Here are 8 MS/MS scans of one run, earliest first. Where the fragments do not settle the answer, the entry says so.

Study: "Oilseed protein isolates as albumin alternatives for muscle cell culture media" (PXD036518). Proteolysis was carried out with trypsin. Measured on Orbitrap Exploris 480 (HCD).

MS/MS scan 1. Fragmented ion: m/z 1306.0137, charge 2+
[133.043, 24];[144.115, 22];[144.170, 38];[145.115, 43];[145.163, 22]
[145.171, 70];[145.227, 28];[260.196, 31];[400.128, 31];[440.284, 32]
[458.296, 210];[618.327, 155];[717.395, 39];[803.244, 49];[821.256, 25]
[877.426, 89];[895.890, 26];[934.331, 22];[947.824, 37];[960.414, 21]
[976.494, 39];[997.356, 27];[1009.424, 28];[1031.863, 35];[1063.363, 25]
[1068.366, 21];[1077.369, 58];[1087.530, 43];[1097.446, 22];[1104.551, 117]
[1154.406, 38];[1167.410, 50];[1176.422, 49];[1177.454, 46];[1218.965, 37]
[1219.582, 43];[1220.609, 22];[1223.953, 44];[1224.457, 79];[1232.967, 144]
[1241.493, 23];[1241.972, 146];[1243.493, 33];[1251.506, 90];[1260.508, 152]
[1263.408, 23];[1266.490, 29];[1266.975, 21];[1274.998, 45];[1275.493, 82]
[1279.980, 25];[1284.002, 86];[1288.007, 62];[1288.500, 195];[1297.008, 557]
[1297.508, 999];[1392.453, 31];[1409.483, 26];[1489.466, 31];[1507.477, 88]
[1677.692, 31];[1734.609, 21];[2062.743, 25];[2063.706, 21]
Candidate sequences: {"EQC(cam)C(cam)NELYQEDQVC(cam)VC(cam)PTLK plus a calcium ion in place of two protons (+37.947 Da), site not determined": "90%"}
Ion assignments: 133.043 (imm. C(cam)); 260.196 (y(2)+); 400.128 (b(3)-H2O+); 440.284 (y(4)-H2O+); 458.296 (y(4)+); 618.327 (y(5)+); 717.395 (y(6)+); 803.244 (b(6)-H2O+); 821.256 (b(6)+); 877.426 (y(7)+); 895.890 (y(14)++); 934.331 (b(7)+); 960.414 (y(15)++); 976.494 (y(8)+); 1087.530 (y(9)-NH3+); 1097.446 (y(17)++); 1104.551 (y(9)+); 1177.454 (y(18)++); 1219.582 (y(10)+); 1241.493 (y(19)++); 1297.008 (prec-H2O++); 1297.508 (prec-NH3++); 1392.453 (b(10)+); 1489.466 (b(11)-H2O+); 1507.477 (b(11)+); 1677.692 (y(13)+); 1734.609 (b(13)+)

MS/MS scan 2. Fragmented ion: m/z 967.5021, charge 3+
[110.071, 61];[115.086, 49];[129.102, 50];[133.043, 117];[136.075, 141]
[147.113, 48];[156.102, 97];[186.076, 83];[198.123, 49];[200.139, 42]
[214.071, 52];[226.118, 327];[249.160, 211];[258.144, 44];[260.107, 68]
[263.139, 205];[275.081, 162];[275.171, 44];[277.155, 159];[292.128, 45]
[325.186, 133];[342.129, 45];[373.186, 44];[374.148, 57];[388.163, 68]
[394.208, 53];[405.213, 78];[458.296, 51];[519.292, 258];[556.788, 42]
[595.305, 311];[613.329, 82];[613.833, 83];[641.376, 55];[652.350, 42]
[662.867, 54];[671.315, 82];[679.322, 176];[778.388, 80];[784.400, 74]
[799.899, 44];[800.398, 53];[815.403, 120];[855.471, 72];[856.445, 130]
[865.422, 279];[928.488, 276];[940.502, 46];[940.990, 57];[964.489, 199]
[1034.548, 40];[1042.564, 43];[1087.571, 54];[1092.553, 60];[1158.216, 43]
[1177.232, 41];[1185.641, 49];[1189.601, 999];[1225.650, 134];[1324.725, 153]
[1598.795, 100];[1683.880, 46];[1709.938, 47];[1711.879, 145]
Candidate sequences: {"IYQTATHLPK(lac)VC(cam)NIPQVSVC(cam)PFQK": "75%", "something else": "25%"}
Ion assignments: 110.071 (imm. H); 129.102 (y(1)-H2O+); 133.043 (imm. C(cam)); 136.075 (imm. Y); 147.113 (y(1)+); 198.123 (int(PQ-CO)); 226.118 (int(PQ)); 249.160 (a(2)+); 258.144 (y(2)-NH3+); 260.107 (int(VC(cam))); 275.081 (int(C(cam)N)); 275.171 (y(2)+); 277.155 (b(2)+); 292.128 (int(YQ)); 325.186 (int(NIP)); 373.186 (int(PFQ)); 374.148 (int(VC(cam)N)); 388.163 (int(C(cam)NI)); 405.213 (b(3)+); 519.292 (y(4)+); 595.305 (y(10)++); 613.329 (b(10)++); 613.833 (b(10)++ isotope); 662.867 (b(11)++); 671.315 (int(PK(lac)VC(cam)N)); 679.322 (y(5)+); 778.388 (y(6)+); 784.400 (int(PK(lac)VC(cam)NI)); 799.899 (b(13)++); 800.398 (b(13)++ isotope); 815.403 (b(7)+); 856.445 (b(14)++); 865.422 (y(7)+); 928.488 (b(8)+); 964.489 (y(8)+); 1092.553 (y(9)+); 1189.601 (y(10)+); 1225.650 (b(10)+); 1324.725 (b(11)+); 1598.795 (b(13)+); 1683.880 (a(14)+); 1711.879 (b(14)+)

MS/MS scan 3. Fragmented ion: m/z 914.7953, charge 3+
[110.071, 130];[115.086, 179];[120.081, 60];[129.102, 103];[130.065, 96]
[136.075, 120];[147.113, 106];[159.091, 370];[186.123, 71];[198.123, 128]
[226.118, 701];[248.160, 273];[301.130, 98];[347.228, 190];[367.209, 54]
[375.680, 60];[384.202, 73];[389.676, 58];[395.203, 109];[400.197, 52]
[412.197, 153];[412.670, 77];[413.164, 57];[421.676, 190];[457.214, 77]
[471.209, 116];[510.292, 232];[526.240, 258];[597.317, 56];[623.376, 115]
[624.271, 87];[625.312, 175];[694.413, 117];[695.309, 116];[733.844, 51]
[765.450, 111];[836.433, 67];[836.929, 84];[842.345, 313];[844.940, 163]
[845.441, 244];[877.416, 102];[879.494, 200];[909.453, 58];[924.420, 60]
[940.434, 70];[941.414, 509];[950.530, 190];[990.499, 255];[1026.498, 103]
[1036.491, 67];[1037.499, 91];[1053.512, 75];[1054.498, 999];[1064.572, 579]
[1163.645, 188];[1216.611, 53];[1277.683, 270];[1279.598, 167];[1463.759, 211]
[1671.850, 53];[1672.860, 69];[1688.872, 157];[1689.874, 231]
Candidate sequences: {"GSIHNN(deam)AM(ox)VLPQWNVNANAALYVTK": "60%", "GSIHN(deam)NAM(ox)VLPQWNVNANAALYVTK": "40%"}
Ion assignments (best match): 110.071 (imm. H); 129.102 (y(1)-H2O+); 136.075 (imm. Y); 147.113 (y(1)+); 159.091 (imm. W); 198.123 (int(PQ-CO)); 226.118 (int(PQ)); 248.160 (y(2)+); 301.130 (int(WN)); 347.228 (y(3)+); 367.209 (a(4)+); 395.203 (b(4)+); 400.197 (int(WNV)); 412.197 (int(PQW)); 412.670 (b(8)-H2O++); 413.164 (b(8)-NH3++); 421.676 (b(8)++); 471.209 (b(9)++); 510.292 (y(4)+); 526.240 (int(PQWN)); 623.376 (y(5)+); 624.271 (b(6)+); 625.312 (int(PQWNV)); 694.413 (y(6)+); 695.309 (b(7)+); 765.450 (y(7)+); 836.433 (y(15)-NH3++); 836.929 (y(15)-NH3++ isotope); 842.345 (b(8)+); 844.940 (y(15)++); 845.441 (y(15)++ isotope); 877.416 (b(9)-CH4SO+); 879.494 (y(8)+); 941.414 (b(9)+); 950.530 (y(9)+); 990.499 (b(10)-CH4SO+); 1026.498 (a(10)+); 1036.491 (b(10)-H2O+); 1054.498 (b(10)+); 1064.572 (y(10)+); 1163.645 (y(11)+); 1277.683 (y(12)+); 1279.598 (b(12)+); 1463.759 (y(13)+); 1671.850 (y(15)-NH3+); 1672.860 (y(15)-NH3+ isotope); 1688.872 (y(15)+); 1689.874 (y(15)+ isotope)

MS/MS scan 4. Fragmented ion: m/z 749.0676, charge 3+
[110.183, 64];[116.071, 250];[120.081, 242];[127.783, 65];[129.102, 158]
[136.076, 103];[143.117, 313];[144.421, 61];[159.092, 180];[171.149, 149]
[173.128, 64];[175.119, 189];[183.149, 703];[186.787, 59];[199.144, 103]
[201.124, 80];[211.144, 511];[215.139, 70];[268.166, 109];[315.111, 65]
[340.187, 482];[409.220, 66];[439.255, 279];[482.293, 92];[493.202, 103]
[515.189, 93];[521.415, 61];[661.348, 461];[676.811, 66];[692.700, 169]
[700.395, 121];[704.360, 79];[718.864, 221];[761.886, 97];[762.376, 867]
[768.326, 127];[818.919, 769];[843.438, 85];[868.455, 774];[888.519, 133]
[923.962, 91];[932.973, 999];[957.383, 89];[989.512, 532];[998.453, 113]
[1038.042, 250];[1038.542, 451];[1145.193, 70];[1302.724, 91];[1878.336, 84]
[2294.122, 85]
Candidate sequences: {"GLPLEVISN(deam)GYQISLEEARR": "90%"}
Molecular formula: C98H161N27O33
Cleavages seen: 9 of 19
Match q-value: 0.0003
Ion assignments: 136.076 (imm. Y); 143.117 (a(2)+); 173.128 (int(IS-CO)); 175.119 (y(1)+); 183.149 (int(LP-CO)); 201.124 (int(IS)); 211.144 (int(LP)); 268.166 (b(3)+); 340.187 (int(PLE)); 439.255 (int(PLEV)); 661.348 (y(11)++); 718.864 (y(12)++); 762.376 (y(13)++); 818.919 (y(14)++); 843.438 (y(7)-NH3+); 868.455 (y(15)++); 923.962 (y(16)-H2O++); 932.973 (y(16)++); 989.512 (y(17)++); 1038.042 (y(18)++); 1038.542 (y(18)++ isotope)

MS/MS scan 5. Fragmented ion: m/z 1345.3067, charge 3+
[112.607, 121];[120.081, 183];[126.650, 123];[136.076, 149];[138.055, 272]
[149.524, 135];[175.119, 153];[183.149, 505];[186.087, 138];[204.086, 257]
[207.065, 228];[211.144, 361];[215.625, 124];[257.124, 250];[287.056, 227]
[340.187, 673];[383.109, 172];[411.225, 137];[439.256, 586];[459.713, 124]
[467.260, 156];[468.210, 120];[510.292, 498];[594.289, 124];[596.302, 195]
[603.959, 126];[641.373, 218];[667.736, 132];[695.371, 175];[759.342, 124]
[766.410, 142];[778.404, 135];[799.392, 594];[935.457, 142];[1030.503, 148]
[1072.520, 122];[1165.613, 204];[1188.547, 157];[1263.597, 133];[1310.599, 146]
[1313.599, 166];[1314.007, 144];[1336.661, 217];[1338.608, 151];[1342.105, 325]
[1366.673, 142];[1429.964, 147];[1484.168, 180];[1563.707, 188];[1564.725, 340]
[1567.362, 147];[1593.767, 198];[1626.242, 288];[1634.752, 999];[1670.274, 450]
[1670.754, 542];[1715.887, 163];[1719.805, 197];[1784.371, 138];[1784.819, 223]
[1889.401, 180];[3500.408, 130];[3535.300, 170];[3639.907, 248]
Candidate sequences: {"AGQPIEVAPSYVFLAC(cam)N(deam)HC(cam)SSYFTGQVLHPN(deam)GGAVVNA": "30%", "AGQPIEVAPSYVFLAC(cam)NHC(cam)SSYFTGQ(deam)VLHPN(deam)GGAVVNA": "15%", "something else": "55%"}
Ion assignments (best match): 120.081 (imm. F); 136.076 (imm. Y); 186.087 (y(2)-H2O+); 257.124 (b(3)+); 340.187 (int(PIE)); 439.256 (int(PIEV)); 467.260 (b(5)+); 510.292 (int(PIEVA)); 594.289 (int(PSYVF)); 596.302 (b(6)+); 695.371 (b(7)+); 766.410 (b(8)+); 799.392 (y(9)+); 1342.105 (b(24)-H2O++); 1484.168 (b(27)-H2O++); 1626.242 (y(30)-NH3++); 1634.752 (y(30)++); 1670.274 (y(31)++); 1719.805 (y(32)++); 1889.401 (y(35)++)

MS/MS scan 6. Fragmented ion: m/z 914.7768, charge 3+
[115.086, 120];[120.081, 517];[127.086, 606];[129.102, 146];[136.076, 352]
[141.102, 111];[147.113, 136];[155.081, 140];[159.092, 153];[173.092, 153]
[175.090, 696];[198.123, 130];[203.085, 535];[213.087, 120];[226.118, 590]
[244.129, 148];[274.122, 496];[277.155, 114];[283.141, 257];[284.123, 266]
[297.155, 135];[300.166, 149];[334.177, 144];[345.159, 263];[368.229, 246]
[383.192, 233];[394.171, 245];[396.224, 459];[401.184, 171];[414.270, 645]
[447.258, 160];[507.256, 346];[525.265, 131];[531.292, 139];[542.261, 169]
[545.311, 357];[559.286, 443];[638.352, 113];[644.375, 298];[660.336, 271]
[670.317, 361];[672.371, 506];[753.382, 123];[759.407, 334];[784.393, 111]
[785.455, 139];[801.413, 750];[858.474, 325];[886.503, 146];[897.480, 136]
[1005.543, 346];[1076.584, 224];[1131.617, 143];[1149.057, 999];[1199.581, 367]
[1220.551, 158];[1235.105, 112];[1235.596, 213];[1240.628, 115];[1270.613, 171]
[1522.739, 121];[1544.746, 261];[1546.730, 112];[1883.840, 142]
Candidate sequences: {"AMAATPADVIEQPDAYAFVVDMPGIK plus a sodium ion in place of a proton (+21.982 Da), site not determined": "90%"}
Ion assignments: 120.081 (imm. F); 127.086 (int(PG-CO)); 129.102 (y(1)-H2O+); 136.076 (imm. Y); 147.113 (y(1)+); 155.081 (int(PG)); 173.092 (int(AT)); 175.090 (a(2)+); 198.123 (int(QP-CO)); 203.085 (b(2)+); 213.087 (int(PD)); 226.118 (int(QP)); 244.129 (int(AAT)); 274.122 (b(3)+); 284.123 (int(PAD)); 345.159 (b(4)+); 383.192 (int(PADV)); 414.270 (y(4)+); 545.311 (y(5)+); 660.336 (y(6)+); 759.407 (y(7)+); 858.474 (y(8)+); 1005.543 (y(9)+); 1076.584 (y(10)+); 1149.057 (y(21)++); 1199.581 (y(22)++); 1220.551 (b(12)+); 1235.105 (y(23)++); 1235.596 (y(23)++ isotope); 1270.613 (y(24)++)

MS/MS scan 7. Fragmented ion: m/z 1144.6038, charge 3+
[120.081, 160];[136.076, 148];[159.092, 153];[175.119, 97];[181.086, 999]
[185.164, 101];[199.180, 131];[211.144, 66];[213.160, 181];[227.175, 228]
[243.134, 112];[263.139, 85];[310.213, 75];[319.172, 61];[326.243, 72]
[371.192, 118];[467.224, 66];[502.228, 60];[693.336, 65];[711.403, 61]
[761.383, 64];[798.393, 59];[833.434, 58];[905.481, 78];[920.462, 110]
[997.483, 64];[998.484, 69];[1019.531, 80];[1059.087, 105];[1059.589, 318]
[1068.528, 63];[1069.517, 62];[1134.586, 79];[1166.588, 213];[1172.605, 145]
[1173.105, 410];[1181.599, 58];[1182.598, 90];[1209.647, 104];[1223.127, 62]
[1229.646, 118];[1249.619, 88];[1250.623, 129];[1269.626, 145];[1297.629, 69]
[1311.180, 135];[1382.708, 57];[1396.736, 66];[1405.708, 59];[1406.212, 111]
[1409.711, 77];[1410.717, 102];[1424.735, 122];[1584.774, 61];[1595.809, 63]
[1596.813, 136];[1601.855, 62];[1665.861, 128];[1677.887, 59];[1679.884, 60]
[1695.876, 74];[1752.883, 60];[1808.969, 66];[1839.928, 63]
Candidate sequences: {"LIIEQGGLYLPTFFSSPK(cm)ISYVVQGM(ox)GISGR": "75%", "something else": "25%"}
Ion assignments: 120.081 (imm. F); 136.076 (imm. Y); 175.119 (y(1)+); 199.180 (a(2)+); 227.175 (b(2)+); 319.172 (y(3)+); 371.192 (int(IEQ)); 693.336 (y(7)+); 711.403 (b(7)+); 833.434 (y(15)++); 920.462 (y(9)+); 1019.531 (y(10)+); 1134.586 (y(21)-CH4SO++); 1166.588 (y(21)++); 1182.598 (y(11)+); 1223.127 (y(22)++); 1269.626 (y(12)+); 1382.708 (y(13)+); 1409.711 (y(26)-NH3++); 1601.855 (y(15)-CH4SO+); 1665.861 (y(15)+); 1752.883 (y(16)+); 1839.928 (y(17)+)

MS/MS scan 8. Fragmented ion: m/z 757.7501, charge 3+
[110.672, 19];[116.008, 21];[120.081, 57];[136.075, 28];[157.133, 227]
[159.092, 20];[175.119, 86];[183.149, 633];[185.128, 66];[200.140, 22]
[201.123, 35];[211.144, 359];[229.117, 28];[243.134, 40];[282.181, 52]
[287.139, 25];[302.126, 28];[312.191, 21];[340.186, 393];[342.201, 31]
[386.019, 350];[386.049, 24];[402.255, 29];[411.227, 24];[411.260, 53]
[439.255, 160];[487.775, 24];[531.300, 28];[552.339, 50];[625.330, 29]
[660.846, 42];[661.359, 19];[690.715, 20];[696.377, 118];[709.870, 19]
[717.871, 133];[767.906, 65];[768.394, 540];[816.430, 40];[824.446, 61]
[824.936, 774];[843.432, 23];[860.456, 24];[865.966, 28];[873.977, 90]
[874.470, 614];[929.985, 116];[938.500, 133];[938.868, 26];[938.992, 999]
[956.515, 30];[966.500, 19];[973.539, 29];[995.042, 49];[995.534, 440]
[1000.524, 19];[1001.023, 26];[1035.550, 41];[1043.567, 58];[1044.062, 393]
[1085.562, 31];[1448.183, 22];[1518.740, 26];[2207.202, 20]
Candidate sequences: {"ALPLEVITNAFQ(deam)ISLEEARR": "50%", "ALPLEVLTNAFQ(deam)ISLEEARR": "50%"}
Ion assignments (best match): 120.081 (imm. F); 157.133 (a(2)+); 175.119 (y(1)+); 183.149 (int(LP-CO)); 185.128 (b(2)+); 201.123 (int(IS)); 211.144 (int(LP)); 229.117 (int(EV)); 243.134 (int(LE)); 282.181 (b(3)+); 340.186 (int(PLE)); 342.201 (int(LEV)); 402.255 (y(3)+); 439.255 (int(PLEV)); 531.300 (y(4)+); 552.339 (int(PLEVI)); 625.330 (y(10)++); 660.846 (y(11)++); 696.377 (y(18)+++); 717.871 (y(12)++); 768.394 (y(13)++); 816.430 (y(14)-NH3++); 824.936 (y(14)++); 843.432 (y(7)-NH3+); 860.456 (y(7)+); 874.470 (y(15)++); 929.985 (y(16)-H2O++); 938.992 (y(16)++); 956.515 (y(8)-NH3+); 973.539 (y(8)+); 995.534 (y(17)++); 1035.550 (y(18)-NH3++); 1044.062 (y(18)++); 1085.562 (y(9)-NH3+)